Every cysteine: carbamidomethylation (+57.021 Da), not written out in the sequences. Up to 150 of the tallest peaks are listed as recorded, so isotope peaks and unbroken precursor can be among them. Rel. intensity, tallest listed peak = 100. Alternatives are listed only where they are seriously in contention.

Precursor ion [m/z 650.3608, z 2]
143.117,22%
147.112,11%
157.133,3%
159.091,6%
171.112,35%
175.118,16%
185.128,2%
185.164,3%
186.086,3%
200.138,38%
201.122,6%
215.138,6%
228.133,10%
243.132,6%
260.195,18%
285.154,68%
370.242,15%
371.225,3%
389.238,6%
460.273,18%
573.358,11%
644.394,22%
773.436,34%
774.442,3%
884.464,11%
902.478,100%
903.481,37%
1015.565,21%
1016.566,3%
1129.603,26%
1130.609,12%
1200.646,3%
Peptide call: VANIEEALAELK
Estimated probability: 99%
PTMs: none
Molecular formula: C57H98N14O20
Precursor error: -0.9 ppm
Observed mass: 1298.707 Da
Fragment matches:
y8	902.48
b3	285.15
NI-CO internal	200.14
y8 13C	903.48
b2	171.11
y7	773.44
y10	1129.60
y6	644.39
a2	143.12
y9	1015.57
y4	460.27
y2	260.20
y10 13C	1130.61
y1	147.11
y8-H2O	884.46
y5	573.36
NI internal	228.13
IE-CO internal	215.14
y3	389.24
IE internal	243.13
AL-CO internal	157.13
AN internal	186.09
y9 13C	1016.57
y11	1200.65
y7 13C	774.44
y3-H2O	371.23
AL internal	185.13

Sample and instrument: Proteins were cut into peptides with trypsin. The mass spectrometer used for acquisition was Q Exactive.